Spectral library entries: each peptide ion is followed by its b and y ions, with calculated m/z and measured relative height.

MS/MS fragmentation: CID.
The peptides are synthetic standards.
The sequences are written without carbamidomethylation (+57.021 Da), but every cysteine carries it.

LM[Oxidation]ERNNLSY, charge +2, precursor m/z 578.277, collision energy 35
182.08 17 y1
269.11 50 y2
387.68 8 b6(2+)
444.22 25 b7(2+)
487.74 100 b8(2+)
546.27 17 b4
774.36 17 b6
887.44 92 b7
895.43 8 y7
974.47 17 b8

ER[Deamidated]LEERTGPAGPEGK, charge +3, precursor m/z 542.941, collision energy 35
204.13 11 y2
244.13 1 y5(2+)
287.14 2 b2
328.17 79 y7(2+)
356.68 45 y8(2+)
400.22 1 b3
407.71 42 b6(2+)
430.23 13 y4
458.23 29 b7(2+)
487.25 94 y5
529.26 72 b4
535.27 4 b9(2+)
558.29 11 y6
570.79 16 b10(2+)
599.30 6 b11(2+)
655.34 100 y7
658.30 3 b5
670.84 2 y13(2+)
712.36 59 y8
740.85 2 b14(2+)
813.41 23 y9
814.41 21 b6
915.45 12 b7
972.47 11 b8

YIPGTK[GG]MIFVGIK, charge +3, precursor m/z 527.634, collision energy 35
277.15 9 b2
509.77 2 b8(2+)
563.36 2 y5
652.87 100 y11(2+)

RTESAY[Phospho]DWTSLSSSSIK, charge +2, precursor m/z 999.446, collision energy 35
347.23 5 y3
387.20 14 b3
404.72 4 y8(2+)
434.26 9 y4
455.25 1 y9(2+)
474.23 5 b4
521.29 15 y5
545.27 8 b5
595.73 4 b9(2+)
605.80 6 y11(2+)
608.33 42 y6
639.25 4 b10(2+)
695.79 3 b11(2+)
721.41 27 y7
727.32 2 y12(2+)
739.30 9 b12(2+)
762.83 1 y13(2+)
782.82 3 b13(2+)
788.30 10 b6
806.35 7 y14(2+)
808.44 29 y8
826.34 4 b14(2+)
869.85 4 b15(2+)
870.87 9 y15(2+)
903.32 99 b7
909.49 23 y9
921.40 3 y16(2+)
926.39 14 b16(2+)
1089.40 24 b8
1095.57 100 y10
1190.45 9 b9
1210.59 9 y11
1277.48 7 b10
1390.57 17 b11
1453.62 5 y12
1477.60 5 b12
1524.66 9 y13
1564.63 2 b13
1611.69 22 y14
1651.66 2 b14
1738.70 3 b15
1740.74 3 y15
1841.78 3 y16
1851.78 5 b16

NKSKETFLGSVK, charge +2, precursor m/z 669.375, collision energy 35
243.15 9 b2
246.18 14 y2
325.70 3 y6(2+)
330.18 7 b3
333.21 12 y3
344.68 8 b6(2+)
390.23 61 y4
418.22 2 b7(2+)
440.74 7 y8(2+)
458.27 19 b4
474.76 8 b8(2+)
503.32 31 y5
504.79 5 y9(2+)
546.79 13 b10(2+)
548.31 12 y10(2+)
587.31 37 b5
596.32 24 b11(2+)
612.35 100 y11(2+)
650.39 32 y6
688.36 11 b6
751.43 61 y7
835.43 21 b7
880.48 72 y8
948.51 41 b8
1005.54 14 b9
1008.57 2 y9
1092.57 31 b10
1095.60 7 y10
1191.64 67 b11

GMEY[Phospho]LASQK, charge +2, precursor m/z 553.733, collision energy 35
189.07 17 b2
275.17 7 y2
318.11 10 b3
362.20 76 y3
433.24 39 y4
459.70 83 y7(2+)
525.22 13 y8(2+)
546.32 30 y5
561.14 10 b4
674.23 26 b5
745.26 64 b6
789.35 61 y6
832.29 10 b7
918.40 100 y7
960.35 19 b8

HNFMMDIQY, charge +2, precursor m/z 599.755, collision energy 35
182.08 15 y1
310.14 32 y2
388.65 10 b6(2+)
399.18 2 b3
423.22 8 y3
445.19 100 b7(2+)
509.22 28 b8(2+)
530.22 14 b4
538.25 15 y4
661.26 32 b5
669.29 6 y5
776.29 64 b6
800.33 1 y6
889.37 71 b7
1017.43 71 b8

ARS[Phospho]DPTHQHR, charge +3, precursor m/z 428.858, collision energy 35
175.12 7 y1
220.62 2 y3(2+)
228.15 2 b2
289.15 11 y4(2+)
312.18 5 y2
339.68 3 y5(2+)
354.64 1 b6(2+)
388.20 100 y6(2+)
423.17 8 b7(2+)
440.24 8 y3
445.71 4 y7(2+)
487.20 4 b8(2+)
510.17 35 b4
529.21 3 y8(2+)
555.73 5 b9(2+)
577.30 7 y4

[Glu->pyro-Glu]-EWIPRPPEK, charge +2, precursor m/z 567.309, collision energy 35
298.12 4 b2
362.21 49 y6(2+)
373.21 1 y3
411.20 5 b3
418.75 10 y7(2+)
470.26 17 y4
626.36 10 y5
664.36 17 b5
723.41 100 y6
836.50 2 y7
987.50 13 b8